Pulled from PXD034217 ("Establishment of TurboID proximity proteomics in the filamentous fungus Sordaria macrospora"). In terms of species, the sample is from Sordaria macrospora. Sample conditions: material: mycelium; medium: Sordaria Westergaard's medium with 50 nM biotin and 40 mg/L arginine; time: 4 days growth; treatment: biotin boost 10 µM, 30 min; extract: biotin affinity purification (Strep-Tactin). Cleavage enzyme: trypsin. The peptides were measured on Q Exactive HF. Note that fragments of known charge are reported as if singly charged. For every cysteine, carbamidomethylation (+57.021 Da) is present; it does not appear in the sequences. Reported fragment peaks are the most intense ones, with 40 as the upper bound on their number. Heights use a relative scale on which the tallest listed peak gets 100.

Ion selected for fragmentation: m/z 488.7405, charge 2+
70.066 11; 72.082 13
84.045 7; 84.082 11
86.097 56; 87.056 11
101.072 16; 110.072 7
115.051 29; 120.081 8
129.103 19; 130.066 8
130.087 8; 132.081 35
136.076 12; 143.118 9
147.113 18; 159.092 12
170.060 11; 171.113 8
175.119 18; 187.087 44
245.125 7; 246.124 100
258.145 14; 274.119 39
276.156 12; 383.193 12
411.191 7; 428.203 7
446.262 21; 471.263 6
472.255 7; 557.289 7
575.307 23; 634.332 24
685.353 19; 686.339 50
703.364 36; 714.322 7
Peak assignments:
147.113: y(1)+
276.156: y(2)+
446.262: y(4)+
575.307: y(5)+
703.364: y(6)+
274.119: b(2)+
129.103: y(1)-H2O+
130.087: y(1)-NH3+
258.145: y(2)-H2O+
557.289: y(5)-H2O+
685.353: y(6)-H2O+
686.339: y(6)-NH3+
246.124: a(2)+
143.118: internal GL-CO
171.113: internal GL
84.045: imm. E-H2O
84.082: imm. K-NH3
86.097: imm. L/I
101.072: imm. Q
159.092: imm. W
Proposed sequence: SWQEGLEK - confident
Theoretical neutral mass: 975.4662 Da; Mass error: +0.3 ppm; Share of listed intensity explained: 63%; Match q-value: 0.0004; Precursor neutral mass: 975.466 Da; Termini: one end was not made by the enzyme; Order not shown by the fragments: S1-W2, G5-L6